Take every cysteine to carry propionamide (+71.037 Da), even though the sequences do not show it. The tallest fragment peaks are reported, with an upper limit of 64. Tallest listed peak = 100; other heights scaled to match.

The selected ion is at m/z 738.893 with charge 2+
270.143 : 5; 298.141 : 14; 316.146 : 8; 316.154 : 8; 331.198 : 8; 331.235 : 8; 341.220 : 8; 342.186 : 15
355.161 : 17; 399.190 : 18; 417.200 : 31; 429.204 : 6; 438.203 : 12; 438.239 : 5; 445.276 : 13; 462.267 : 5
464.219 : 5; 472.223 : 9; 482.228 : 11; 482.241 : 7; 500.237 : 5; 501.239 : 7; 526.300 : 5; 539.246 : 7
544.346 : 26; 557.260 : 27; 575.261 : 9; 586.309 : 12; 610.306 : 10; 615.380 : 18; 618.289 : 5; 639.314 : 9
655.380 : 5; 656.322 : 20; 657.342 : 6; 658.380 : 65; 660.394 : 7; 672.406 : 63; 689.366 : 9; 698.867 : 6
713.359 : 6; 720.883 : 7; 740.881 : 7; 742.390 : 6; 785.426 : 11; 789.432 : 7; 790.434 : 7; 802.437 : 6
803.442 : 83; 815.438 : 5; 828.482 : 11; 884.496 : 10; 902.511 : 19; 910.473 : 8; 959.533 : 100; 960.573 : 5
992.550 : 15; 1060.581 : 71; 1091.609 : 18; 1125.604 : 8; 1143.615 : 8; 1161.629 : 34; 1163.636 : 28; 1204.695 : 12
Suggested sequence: DTVTTGVMGAVNLAK
Assignment confidence: confident, 99%
Chemical formula: C62H109N17O22S
Calculated monoisotopic mass: 1475.7654 Da
Cleavages seen: 10 of 14
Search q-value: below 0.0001
Order not shown by the fragments: D1-V3, L13-K15
Annotation:
331.235,y3 +LAK
445.276,y4 +N
544.346,y5 +V
615.380,y6 +A
672.406,y7 +G
803.442,y8 +M
902.511,y9 +V
959.533,y10 +G
1060.581,y11 +T
1161.629,y12 +T
316.154,b3 +DTV
417.200,b4 +T
575.261,b6 +TG
655.380,y7-NH3
1143.615,y12-H2O
298.141,b3-H2O
399.190,b4-H2O
500.237,b5-H2O
557.260,b6-H2O
656.322,b7-H2O

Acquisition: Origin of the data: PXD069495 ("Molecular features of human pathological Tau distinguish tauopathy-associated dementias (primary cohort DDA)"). The sample comes from Homo sapiens. Sample details: material: cerebral cortex; clinical group: Alzheimer disease; extract: sarkosyl-insoluble fraction. The peptides come from proteins digested with trypsin. For these measurements the instrument was timsTOF Pro.